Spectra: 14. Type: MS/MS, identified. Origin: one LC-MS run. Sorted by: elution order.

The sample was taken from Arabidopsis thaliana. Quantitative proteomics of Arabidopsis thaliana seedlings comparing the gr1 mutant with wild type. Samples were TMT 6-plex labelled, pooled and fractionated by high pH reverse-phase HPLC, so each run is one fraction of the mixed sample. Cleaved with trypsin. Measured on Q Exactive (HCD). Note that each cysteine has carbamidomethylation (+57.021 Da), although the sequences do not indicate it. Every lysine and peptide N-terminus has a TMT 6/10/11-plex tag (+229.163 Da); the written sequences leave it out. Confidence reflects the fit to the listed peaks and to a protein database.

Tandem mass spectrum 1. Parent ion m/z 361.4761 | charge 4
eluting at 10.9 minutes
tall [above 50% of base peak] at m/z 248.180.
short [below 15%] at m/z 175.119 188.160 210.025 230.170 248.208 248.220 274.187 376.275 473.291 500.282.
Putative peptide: RAEKPEVR
Confidence: 90%
Alternatives: nothing close
Backbone bonds with an ion: 3 of 7 | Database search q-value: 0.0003
Labelled peaks: y1 (175.119) | tag ion (230.170) | y2 (274.187) | y4 (500.282)

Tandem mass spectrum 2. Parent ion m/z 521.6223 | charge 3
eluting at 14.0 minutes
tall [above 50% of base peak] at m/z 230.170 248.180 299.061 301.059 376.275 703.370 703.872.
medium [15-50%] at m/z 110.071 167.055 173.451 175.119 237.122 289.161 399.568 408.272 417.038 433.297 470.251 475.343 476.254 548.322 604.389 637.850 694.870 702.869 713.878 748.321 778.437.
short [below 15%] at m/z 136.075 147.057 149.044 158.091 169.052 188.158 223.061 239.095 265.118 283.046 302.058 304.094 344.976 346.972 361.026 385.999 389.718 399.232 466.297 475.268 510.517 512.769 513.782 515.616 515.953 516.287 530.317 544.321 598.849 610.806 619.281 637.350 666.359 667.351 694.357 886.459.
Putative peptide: LKDETGGDGGR
Confidence: 98%
Alternatives: nothing close
Backbone bonds with an ion: 6 of 10 | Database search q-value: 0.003
Labelled peaks: y1-NH3 (158.091) | y1 (175.119) | tag ion (230.170) | y3 (289.161) | b3(2+) (408.272) | prec-H2O(3+) (515.616) | prec-NH3(3+) (515.953) | prec-NH3(3+) 13C (516.287) | y10(2+) (610.806) | y7 (619.281) | b8(2+) (637.850) | b9(2+) (666.359) | b10(2+) (694.870) | y8 (748.321)

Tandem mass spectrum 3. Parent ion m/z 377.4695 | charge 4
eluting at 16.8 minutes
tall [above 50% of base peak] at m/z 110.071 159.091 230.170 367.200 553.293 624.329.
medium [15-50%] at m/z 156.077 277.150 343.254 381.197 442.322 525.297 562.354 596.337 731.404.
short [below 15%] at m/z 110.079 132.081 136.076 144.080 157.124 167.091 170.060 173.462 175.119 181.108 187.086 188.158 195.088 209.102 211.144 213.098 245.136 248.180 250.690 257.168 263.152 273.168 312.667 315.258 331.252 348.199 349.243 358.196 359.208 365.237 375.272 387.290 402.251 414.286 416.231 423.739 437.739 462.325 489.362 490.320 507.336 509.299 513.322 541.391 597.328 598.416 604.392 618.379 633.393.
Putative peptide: EGHAHLAWK
Confidence: 99%
Alternatives: nothing close
Backbone bonds with an ion: 7 of 8 | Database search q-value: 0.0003
Labelled peaks: Imm-H (110.071) | Imm-W (159.091) | int GH-CO (167.091) | int HA-CO (181.108) | int GH (195.088) | int HA (209.102) | tag ion (230.170) | y2-NH3(2+) (273.168) | b3(2+) (277.150) | b4(2+) (312.667) | b1 (359.208) | b5(2+) (381.197) | b2 (416.231) | b6(2+) (437.739) | a3 (525.297) | b3 (553.293) | y2 (562.354) | a4 (596.337) | b4 (624.329) | y3 (633.393)

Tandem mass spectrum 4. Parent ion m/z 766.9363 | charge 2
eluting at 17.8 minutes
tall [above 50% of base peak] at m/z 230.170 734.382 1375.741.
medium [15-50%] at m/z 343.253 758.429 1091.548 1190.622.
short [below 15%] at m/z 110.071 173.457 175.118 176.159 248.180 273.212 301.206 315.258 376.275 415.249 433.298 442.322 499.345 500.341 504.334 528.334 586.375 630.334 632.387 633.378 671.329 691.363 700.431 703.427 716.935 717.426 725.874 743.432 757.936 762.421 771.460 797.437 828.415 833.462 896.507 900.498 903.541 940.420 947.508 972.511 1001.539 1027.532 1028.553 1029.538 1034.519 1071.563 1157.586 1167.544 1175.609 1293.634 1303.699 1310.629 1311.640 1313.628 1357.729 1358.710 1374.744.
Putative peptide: IVGSNAEEQK
Confidence: 99%
Alternatives: nothing close
Backbone bonds with an ion: 9 of 9 | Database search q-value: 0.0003
Labelled peaks: tag ion (230.170) | a1 (315.258) | b1 (343.253) | y1 (376.275) | b2 (442.322) | b3 (499.345) | y2 (504.334) | b4 (586.375) | y3 (633.378) | b5 (700.431) | prec-H2O(2+) (757.936) | prec-NH3(2+) (758.429) | y4 (762.421) | b6 (771.460) | y5 (833.462) | b7 (900.498) | y6 (947.508) | b8 (1029.538) | y7 (1034.519) | y8 (1091.548) | b9 (1157.586) | y9 (1190.622)

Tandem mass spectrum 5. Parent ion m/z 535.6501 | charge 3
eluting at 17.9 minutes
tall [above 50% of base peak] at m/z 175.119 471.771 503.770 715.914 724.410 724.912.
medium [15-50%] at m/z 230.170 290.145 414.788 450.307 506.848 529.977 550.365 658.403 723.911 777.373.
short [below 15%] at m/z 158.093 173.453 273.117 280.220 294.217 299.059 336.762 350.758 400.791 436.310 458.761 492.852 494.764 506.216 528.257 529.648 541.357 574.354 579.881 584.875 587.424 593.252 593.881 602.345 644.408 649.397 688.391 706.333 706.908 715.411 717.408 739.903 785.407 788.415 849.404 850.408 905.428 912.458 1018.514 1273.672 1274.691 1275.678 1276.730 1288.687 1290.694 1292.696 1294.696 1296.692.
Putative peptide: KLQALSSEDR
Confidence: 99%
Alternatives: nothing close
Backbone bonds with an ion: 9 of 9 | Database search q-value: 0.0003
Labelled peaks: y1-NH3 (158.093) | y1 (175.119) | tag ion (230.170) | y2-NH3 (273.117) | y2 (290.145) | b1(2+) (294.217) | b2(2+) (350.758) | b3(2+) (414.788) | b4(2+) (450.307) | y4 (506.216) | b5(2+) (506.848) | prec-H2O(3+) (529.648) | prec-NH3(3+) (529.977) | b6-H2O(2+) (541.357) | b6(2+) (550.365) | b7-H2O(2+) (584.875) | b1 (587.424) | y5 (593.252) | b7(2+) (593.881) | b8-H2O(2+) (649.397) | b8(2+) (658.403) | y6 (706.333) | b9-H2O(2+) (706.908) | b9(2+) (715.914) | y7 (777.373) | y8 (905.428) | y9 (1018.514)

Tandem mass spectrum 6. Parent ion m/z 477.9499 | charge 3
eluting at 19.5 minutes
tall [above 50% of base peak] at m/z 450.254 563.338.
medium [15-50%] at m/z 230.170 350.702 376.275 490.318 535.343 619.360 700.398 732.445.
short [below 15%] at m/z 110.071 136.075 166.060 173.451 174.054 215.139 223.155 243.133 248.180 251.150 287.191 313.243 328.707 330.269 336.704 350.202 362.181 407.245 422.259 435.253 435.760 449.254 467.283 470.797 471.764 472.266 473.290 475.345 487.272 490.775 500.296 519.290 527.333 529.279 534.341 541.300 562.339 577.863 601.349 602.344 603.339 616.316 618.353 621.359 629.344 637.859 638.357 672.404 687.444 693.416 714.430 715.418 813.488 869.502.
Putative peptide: GYIHLENK
Confidence: 99%
Alternatives: nothing close
Backbone bonds with an ion: 7 of 7 | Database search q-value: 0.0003
Labelled peaks: Imm-H (110.071) | Imm-Y (136.075) | int LE-CO (215.139) | int IH-CO (223.155) | tag ion (230.170) | int LE (243.133) | int IH (251.150) | b1 (287.191) | b4(2+) (350.702) | y1 (376.275) | b5(2+) (407.245) | a2 (422.259) | y5(2+) (435.253) | b2 (450.254) | b6(2+) (471.764) | b6(2+) 13C (472.266) | y2-NH3 (473.290) | y2 (490.318) | a3 (535.343) | b3 (563.338) | y3-H2O (601.349) | y3 (619.360) | a4 (672.404) | b4 (700.398) | y4-H2O (714.430) | y4-NH3 (715.418) | y4 (732.445) | b5 (813.488) | y5 (869.502)

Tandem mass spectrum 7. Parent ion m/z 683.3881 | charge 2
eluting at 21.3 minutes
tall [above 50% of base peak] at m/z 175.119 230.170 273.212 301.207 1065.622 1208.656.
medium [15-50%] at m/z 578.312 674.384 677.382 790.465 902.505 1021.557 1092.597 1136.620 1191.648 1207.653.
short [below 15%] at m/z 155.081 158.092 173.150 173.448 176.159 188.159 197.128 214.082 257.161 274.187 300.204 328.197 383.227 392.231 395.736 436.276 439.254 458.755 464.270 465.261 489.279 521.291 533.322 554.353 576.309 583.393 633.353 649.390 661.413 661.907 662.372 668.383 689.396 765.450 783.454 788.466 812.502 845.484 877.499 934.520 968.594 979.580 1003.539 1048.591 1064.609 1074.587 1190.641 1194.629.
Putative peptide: AYGGVLSGSAVR
Confidence: 99%
Alternatives: nothing close
Backbone bonds with an ion: 11 of 11 | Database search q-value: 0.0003
Labelled peaks: y1-NH3 (158.092) | y1 (175.119) | tag ion (230.170) | y2-NH3 (257.161) | a1 (273.212) | y2 (274.187) | b1 (301.207) | y3-NH3 (328.197) | a2 (436.276) | b2 (464.270) | y5 (489.279) | b3 (521.291) | y6 (576.309) | b4 (578.312) | a5 (649.390) | prec-H2O(2+) (674.384) | b5 (677.382) | y7 (689.396) | y8 (788.466) | b6 (790.465) | y9 (845.484) | b7 (877.499) | y10 (902.505) | b8 (934.520) | b9-H2O (1003.539) | b9 (1021.557) | b10-H2O (1074.587) | b10 (1092.597) | b11 (1191.648)
Probably co-isolated: APGVQTPVIVR, 2+, precursor 683.42. Ions: b4 (554.353) | y5 (583.393) | b6 (783.454) | y7 (812.502) | y9 (968.594) | b8 (979.580)

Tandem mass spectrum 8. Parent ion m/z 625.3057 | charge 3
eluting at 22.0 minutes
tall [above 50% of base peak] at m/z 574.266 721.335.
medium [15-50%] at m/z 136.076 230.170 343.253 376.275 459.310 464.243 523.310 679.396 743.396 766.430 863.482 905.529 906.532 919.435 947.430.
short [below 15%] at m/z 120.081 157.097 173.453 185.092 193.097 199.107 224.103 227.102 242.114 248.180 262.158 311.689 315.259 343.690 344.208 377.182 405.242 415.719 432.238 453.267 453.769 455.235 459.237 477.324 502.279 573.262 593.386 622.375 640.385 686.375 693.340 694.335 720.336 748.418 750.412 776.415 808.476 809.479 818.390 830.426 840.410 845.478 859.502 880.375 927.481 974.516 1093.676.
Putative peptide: NDDFPEPSGYM(ox)K
Confidence: 99%
Alternatives: nothing close
Backbone bonds with an ion: 10 of 11 | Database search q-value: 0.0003
Labelled peaks: Imm-F (120.081) | Imm-Y (136.076) | int PS-CO (157.097) | int PS (185.092) | int PE-CO (199.107) | int PSG-H2O (224.103) | int PE (227.102) | tag ion (230.170) | int PSG (242.114) | y2(2+) (262.158) | y3-CH4SO(2+) (311.689) | y3(2+) (343.690) | y1 (376.275) | y5(2+) (415.719) | y6-H2O(2+) (455.235) | b2 (459.237) | y2-CH4SO (459.310) | y6(2+) (464.243) | y2 (523.310) | b3 (574.266) | y3-CH4SO (622.375) | y4-CH4SO (679.396) | y3 (686.375) | a4 (693.340) | b4 (721.335) | y4 (743.396) | y5-CH4SO (766.430) | b5 (818.390) | y5 (830.426) | y6-CH4SO (863.482) | a6 (919.435) | y6 (927.481) | b6 (947.430)

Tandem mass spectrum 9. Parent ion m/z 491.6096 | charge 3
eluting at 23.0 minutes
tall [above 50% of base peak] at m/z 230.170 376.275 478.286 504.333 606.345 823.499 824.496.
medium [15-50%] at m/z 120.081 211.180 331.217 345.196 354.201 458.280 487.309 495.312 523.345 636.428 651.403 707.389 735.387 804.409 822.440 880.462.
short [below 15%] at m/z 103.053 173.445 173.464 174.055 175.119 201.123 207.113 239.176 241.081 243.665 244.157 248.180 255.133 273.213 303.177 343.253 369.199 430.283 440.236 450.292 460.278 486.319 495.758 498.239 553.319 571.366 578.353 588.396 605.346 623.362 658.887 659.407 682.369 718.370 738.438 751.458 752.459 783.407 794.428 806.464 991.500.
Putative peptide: TFQESFQK
Confidence: 99%
Alternatives: nothing close
Backbone bonds with an ion: 7 of 7 | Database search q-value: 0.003
Labelled peaks: Imm-F (120.081) | tag ion (230.170) | y2-NH3(2+) (244.157) | b1 (331.217) | y1 (376.275) | a2 (450.292) | b2-H2O (460.278) | b2 (478.286) | y2-NH3 (487.309) | y2 (504.333) | a3 (578.353) | b3 (606.345) | y3 (651.403) | a4 (707.389) | b4 (735.387) | y4 (738.438) | b5-H2O (804.409)

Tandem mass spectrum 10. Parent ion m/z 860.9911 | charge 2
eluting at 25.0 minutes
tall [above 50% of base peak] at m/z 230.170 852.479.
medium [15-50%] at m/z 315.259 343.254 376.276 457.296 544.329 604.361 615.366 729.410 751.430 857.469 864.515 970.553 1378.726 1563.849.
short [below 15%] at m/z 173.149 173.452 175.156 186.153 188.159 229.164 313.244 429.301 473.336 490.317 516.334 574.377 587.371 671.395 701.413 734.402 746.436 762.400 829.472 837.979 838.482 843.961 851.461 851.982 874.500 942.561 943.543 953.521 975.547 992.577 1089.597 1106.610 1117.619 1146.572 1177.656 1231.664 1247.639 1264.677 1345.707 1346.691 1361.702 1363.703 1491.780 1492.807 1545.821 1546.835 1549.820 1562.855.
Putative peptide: INSANQIFNNK
Confidence: 99%
Alternatives: nothing close
Backbone bonds with an ion: 10 of 10 | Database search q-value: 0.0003
Labelled peaks: tag ion (230.170) | a1 (315.259) | b1 (343.254) | y1 (376.276) | a2 (429.301) | b2 (457.296) | y2 (490.317) | a3 (516.334) | b3 (544.329) | a4 (587.371) | y3 (604.361) | b4 (615.366) | a5 (701.413) | b5 (729.410) | y4-NH3 (734.402) | y4 (751.430) | a6 (829.472) | prec-H2O(2+) (851.982) | prec-NH3(2+) (852.479) | b6 (857.469) | y5 (864.515) | a7 (942.561) | b7-NH3 (953.521) | b7 (970.553) | y6-NH3 (975.547) | y6 (992.577) | y7-NH3 (1089.597) | y7 (1106.610) | b8 (1117.619) | y8 (1177.656) | b9 (1231.664) | y9 (1264.677) | b10 (1345.707) | y10-NH3 (1361.702) | y10 (1378.726)

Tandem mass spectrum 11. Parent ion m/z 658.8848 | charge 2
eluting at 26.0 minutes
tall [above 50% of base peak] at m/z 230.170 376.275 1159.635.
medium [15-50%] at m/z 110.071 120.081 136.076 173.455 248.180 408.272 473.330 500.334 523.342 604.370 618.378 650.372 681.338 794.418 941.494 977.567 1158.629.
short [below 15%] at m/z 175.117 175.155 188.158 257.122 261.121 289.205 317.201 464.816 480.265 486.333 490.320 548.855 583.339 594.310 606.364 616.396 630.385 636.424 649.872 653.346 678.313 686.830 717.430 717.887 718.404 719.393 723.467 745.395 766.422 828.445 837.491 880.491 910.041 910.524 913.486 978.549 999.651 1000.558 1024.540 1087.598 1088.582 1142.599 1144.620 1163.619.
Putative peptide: SYNSLFK
Confidence: 99%
Alternatives: nothing close
Backbone bonds with an ion: 6 of 6 | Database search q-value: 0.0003
Labelled peaks: Imm-F (120.081) | Imm-Y (136.076) | tag ion (230.170) | a1 (289.205) | b1 (317.201) | y1 (376.275) | b2 (480.265) | y2 (523.342) | b3 (594.310) | y3 (636.424) | prec-H2O(2+) (649.872) | prec-NH3(2+) (650.372) | a4 (653.346) | b4 (681.338) | y4 (723.467) | a5 (766.422) | b5 (794.418) | y5 (837.491) | b6 (941.494) | y6 (1000.558)

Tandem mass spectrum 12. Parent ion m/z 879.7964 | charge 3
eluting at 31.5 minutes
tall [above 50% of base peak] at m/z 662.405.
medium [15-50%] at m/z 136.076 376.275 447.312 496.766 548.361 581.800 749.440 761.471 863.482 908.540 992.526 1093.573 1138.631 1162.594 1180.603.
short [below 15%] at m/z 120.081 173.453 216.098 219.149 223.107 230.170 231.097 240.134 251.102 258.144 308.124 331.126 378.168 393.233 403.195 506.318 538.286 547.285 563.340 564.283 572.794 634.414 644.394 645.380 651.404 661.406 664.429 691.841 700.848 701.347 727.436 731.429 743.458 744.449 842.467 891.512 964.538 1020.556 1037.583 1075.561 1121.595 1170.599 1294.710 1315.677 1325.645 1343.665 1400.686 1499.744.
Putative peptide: YIGVSNETSYGVTEFVNTAK
Confidence: 99%
Alternatives: nothing close
Backbone bonds with an ion: 18 of 19 | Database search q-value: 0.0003
Labelled peaks: Imm-F (120.081) | Imm-Y (136.076) | int NT (216.098) | int SY-CO (223.107) | tag ion (230.170) | int ET (231.097) | int GVT-H2O (240.134) | int SY (251.102) | int GVT (258.144) | int SYG (308.124) | int SNE (331.126) | y1 (376.275) | int TEF (378.168) | b1 (393.233) | y2 (447.312) | b2 (506.318) | y3 (548.361) | b3 (563.340) | a4 (634.414) | b4-H2O (644.394) | y4-NH3 (645.380) | b4 (662.405) | b5-H2O (731.429) | y5-H2O (743.458) | y5-NH3 (744.449) | b5 (749.440) | y5 (761.471) | b6 (863.482) | y6-NH3 (891.512) | y6 (908.540) | b7 (992.526) | y7-NH3 (1020.556) | y7 (1037.583) | b8-H2O (1075.561) | b8 (1093.573) | y8-NH3 (1121.595) | y8 (1138.631) | b9-H2O (1162.594) | b9 (1180.603) | y10 (1294.710) | a10 (1315.677) | b10-H2O (1325.645) | b10 (1343.665) | b11 (1400.686) | b12 (1499.744)
Probably co-isolated: MIGPVDADGDGNVNFEEFQK, 3+, precursor 880.77. Ions: y3 (651.404) | b5 (727.436) | b6 (842.467) | y7 (1170.599)

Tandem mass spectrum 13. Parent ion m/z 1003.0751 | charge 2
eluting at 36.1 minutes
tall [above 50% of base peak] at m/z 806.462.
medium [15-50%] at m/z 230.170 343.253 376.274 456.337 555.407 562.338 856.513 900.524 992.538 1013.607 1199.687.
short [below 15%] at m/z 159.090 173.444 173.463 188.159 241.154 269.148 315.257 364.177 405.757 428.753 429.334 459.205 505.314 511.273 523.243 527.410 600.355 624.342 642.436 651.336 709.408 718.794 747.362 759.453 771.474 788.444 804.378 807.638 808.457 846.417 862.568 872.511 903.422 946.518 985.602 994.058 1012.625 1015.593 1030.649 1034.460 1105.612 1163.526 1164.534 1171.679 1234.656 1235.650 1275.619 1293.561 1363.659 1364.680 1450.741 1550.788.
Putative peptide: LLVSEELWPFGEK
Confidence: 99%
Alternatives: nothing close
Backbone bonds with an ion: 12 of 12 | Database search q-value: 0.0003
Labelled peaks: Imm-W (159.090) | tag ion (230.170) | a1 (315.257) | b1 (343.253) | y1 (376.274) | b2 (456.337) | int SEEL (459.205) | y2 (505.314) | a3 (527.410) | b3 (555.407) | y3 (562.338) | b4 (642.436) | y4 (709.408) | b5 (771.474) | y5-H2O (788.444) | y5 (806.462) | b6 (900.524) | y6 (992.538) | prec-H2O(2+) (994.058) | b7 (1013.607) | y7 (1105.612) | b8 (1199.687) | y8 (1234.656) | y8 13C (1235.650) | y10 (1450.741)

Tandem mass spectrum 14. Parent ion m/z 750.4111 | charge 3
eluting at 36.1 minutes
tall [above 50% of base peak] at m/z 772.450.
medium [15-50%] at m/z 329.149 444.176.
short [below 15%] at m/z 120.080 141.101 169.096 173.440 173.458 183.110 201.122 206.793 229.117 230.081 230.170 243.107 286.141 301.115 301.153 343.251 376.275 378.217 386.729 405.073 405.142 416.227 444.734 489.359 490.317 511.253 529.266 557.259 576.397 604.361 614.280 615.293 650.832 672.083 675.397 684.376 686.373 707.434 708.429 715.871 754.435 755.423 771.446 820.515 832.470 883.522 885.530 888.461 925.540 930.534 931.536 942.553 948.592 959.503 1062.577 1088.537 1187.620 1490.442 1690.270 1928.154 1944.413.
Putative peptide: LPDEFGAEVNQLMSIK
Confidence: 90%
Alternatives: nothing close
Backbone bonds with an ion: 12 of 15 | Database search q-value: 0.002
Labelled peaks: Imm-F (120.080) | tag ion (230.170) | b1 (343.251) | y1 (376.275) | y2 (489.359) | y3 (576.397) | b4 (684.376) | y4 (707.434) | y5 (820.515) | b6 (888.461) | y6-NH3 (931.536) | y6 (948.592) | b7 (959.503) | b8 (1088.537) | b9 (1187.620)